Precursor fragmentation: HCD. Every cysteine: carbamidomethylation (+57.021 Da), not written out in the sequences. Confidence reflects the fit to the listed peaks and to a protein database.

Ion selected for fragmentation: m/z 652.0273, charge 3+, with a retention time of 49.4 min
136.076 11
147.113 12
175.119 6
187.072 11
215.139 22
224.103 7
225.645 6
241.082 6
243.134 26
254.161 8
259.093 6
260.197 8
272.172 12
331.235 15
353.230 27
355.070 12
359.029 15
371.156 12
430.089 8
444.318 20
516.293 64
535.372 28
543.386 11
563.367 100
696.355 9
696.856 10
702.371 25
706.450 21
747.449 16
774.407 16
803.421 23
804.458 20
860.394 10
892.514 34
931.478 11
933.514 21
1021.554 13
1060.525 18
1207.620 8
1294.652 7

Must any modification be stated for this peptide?
No, none to report.

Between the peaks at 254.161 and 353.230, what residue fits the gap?
The difference is 99.069, which corresponds to valine (V), residue mass 99.068.

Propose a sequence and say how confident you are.
RPVPLPSGEEGEYVLALK [near certain, 99%]

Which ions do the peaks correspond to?
  136.076 imm(Y)
  147.113 y1
  187.072 internal-GE
  225.645 b4++
  241.082 internal-EE-H2O
  254.161 b2
  259.093 internal-EE
  260.197 y2
  331.235 y3
  353.230 b3
  371.156 internal-PSGE
  444.318 y4
  535.372 a5
  543.386 y5
  563.367 b5
  696.355 y13++
  696.856 y13++ M+1
  706.450 y6
  747.449 b7
  803.421 b15-H2O++
  892.514 y8
  933.514 b9
  1021.554 y9
  1207.620 y11
  1294.652 y12

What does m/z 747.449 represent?
The ion b7 gives the peak at m/z 747.449; it corresponds to the first 7 residues (RPVPLPS), charge 1+.

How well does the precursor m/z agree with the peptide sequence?
The theoretical m/z is 652.0263, which gives an error of +1.5 ppm.

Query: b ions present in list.
b2, b3, b4, b5, b7 and b9.